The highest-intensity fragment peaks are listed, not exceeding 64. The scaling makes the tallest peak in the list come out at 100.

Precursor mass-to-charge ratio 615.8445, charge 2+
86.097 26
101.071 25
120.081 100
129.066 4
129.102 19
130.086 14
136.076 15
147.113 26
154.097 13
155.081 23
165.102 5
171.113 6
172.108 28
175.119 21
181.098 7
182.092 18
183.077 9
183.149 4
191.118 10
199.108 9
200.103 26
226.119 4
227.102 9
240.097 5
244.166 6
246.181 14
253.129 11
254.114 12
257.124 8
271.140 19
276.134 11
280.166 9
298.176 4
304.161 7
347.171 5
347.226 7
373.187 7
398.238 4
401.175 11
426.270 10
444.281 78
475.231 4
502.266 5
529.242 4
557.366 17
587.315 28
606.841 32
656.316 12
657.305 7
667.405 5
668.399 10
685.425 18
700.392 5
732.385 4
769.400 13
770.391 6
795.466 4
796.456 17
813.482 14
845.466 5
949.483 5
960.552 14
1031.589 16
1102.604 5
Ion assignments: 147.113 y1+ +K | 246.181 y2+ +V | 347.226 y3+ +T | 444.281 y4+ +P | 557.366 y5+ +L | 685.425 y6+ +Q | 813.482 y7+ +Q | 960.552 y8+ +F | 1031.589 y9+ +A | 200.103 b2+ +QA | 271.140 b3+ +A | 129.102 y1-H2O+ | 130.086 y1-NH3+ | 426.270 y4-H2O+ | 668.399 y6-NH3+ | 795.466 y7-H2O+ | 796.456 y7-NH3+ | 398.238 y7-H2O++ | 182.092 b2-H2O+ | 183.077 b2-NH3+ | 253.129 b3-H2O+ | 254.114 b3-NH3+ | 529.242 b5-NH3+ | 656.316 b6-H2O+ | 657.305 b6-NH3+ | 769.400 b7-H2O+ | 770.391 b7-NH3+ | 101.071 a1+ | 172.108 a2+ | 606.841 p-H2O++ | 171.113 int. PT-CO | 181.098 int. PT-H2O | 199.108 int. PT | 257.124 int. QQ | 276.134 int. FQ | 280.166 int. PTV-H2O | 298.176 int. PTV | 347.171 int. AFQ | 475.231 int. AFQQ | 86.097 immonium L/I | 120.081 immonium F
Leading candidate: QAAFQQLPTVK
Estimated confidence: 0.99
Theoretical neutral mass: 1229.6768 Da
Precursor mass error: -1.9 ppm
Intensity explained: 77%
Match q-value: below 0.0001
Taxon: Myxococcus xanthus
Observed mass: 1229.674 Da
Order not shown by the fragments: Q1-A2

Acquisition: The specimen is from Myxococcus xanthus DK 1622. The sample: strain: DK1622 derivative. Digestion of the proteins employed trypsin. Instrument of acquisition: Q Exactive.